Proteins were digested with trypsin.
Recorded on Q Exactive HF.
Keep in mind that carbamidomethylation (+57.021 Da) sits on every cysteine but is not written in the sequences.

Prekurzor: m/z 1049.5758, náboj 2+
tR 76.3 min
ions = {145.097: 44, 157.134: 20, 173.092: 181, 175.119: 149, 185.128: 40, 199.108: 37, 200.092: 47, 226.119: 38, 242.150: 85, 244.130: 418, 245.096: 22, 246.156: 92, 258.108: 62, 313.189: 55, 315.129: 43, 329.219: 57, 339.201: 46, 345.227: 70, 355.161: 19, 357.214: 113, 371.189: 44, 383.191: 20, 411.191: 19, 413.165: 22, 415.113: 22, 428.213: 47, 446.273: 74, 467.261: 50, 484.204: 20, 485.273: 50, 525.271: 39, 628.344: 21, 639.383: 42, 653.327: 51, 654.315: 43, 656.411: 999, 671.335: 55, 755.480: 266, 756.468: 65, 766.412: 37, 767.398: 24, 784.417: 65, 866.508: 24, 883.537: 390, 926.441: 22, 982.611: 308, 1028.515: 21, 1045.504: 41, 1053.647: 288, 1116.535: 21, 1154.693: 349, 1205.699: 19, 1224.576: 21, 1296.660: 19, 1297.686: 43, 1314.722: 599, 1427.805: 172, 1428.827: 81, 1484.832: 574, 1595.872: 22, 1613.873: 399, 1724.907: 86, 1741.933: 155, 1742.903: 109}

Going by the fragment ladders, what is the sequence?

Precursor: m/z 1049.5758; charge: 2+; neutral mass: 2097.137 Da.

Beginning at water plus a proton (19.018), read the y ions from the C-terminus:
y1 175.119: +156.101 = R
y2 246.156: +71.037 = A
y3 345.227: +99.071 = V
y4 446.273: +101.046 = T
y6 656.411: +210.138 = a gap that could be L/I + P
y7 755.480: +99.069 = V
y8 883.537: +128.057 = Q
y9 982.611: +99.074 = V
y10 1053.647: +71.036 = A
y11 1154.693: +101.046 = T
y12 1314.722: +160.029 = C(+57.02)
y13 1427.805: +113.083 = L/I
y14 1484.832: +57.027 = G
y15 1613.873: +129.041 = E
y16 1741.933: +128.060 = Q
From the final y ion to the whole peptide (MH+): 356.21 = an open gap

b ions read from the N-terminal end; the starting point is a proton (1.007):
b2 173.092: +172.085 = a gap that could be A + T
b3 244.130: +71.038 = A
b4 357.214: +113.084 = L/I
b5 485.273: +128.059 = Q
b ion 671.335: +186.062 = a gap that could be W, or A + D, or E + G
b ion 784.417: +113.082 = L/I
b ion 1045.504: +261.087 = a gap that could be C(+57.02) + T, or M(+15.99) + N
b ion 1116.535: +71.031 = A

Together the steps give {172.085}ALQEGLCTAVQV{210.138}TVAR, with each open stretch written as its mass. L is written for L/I.

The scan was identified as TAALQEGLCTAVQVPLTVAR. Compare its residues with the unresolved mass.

172.085: TA, 172.085 by calculation
210.138: PL, 210.137 by calculation
Its calculated mass is 2097.125 Da, and the precursor gives 2097.137.

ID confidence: strong
Fragment assignments:
mz,ion
145.097,a2
157.134,internal AL-CO
173.092,b2
175.119,y1
185.128,internal AL
226.119,b3-H2O
242.150,internal LQ
244.130,b3
246.156,y2
258.108,internal QE
313.189,internal ALQ
315.129,internal QEG
329.219,a4
339.201,b4-H2O
345.227,y3
357.214,b4
428.213,internal LQEG
446.273,y4
467.261,b5-H2O
485.273,b5
639.383,y6-NH3
653.327,b7-H2O
654.315,b7-NH3
656.411,y6
671.335,b7
755.480,y7
766.412,b8-H2O
767.398,b8-NH3
784.417,b8
866.508,y8-NH3
883.537,y8
926.441,b9-H2O
982.611,y9
1045.504,b10
1053.647,y10
1116.535,b11
1154.693,y11
1297.686,y12-NH3
1314.722,y12
1427.805,y13
1484.832,y14
1595.872,y15-H2O
1613.873,y15
1724.907,y16-NH3
1741.933,y16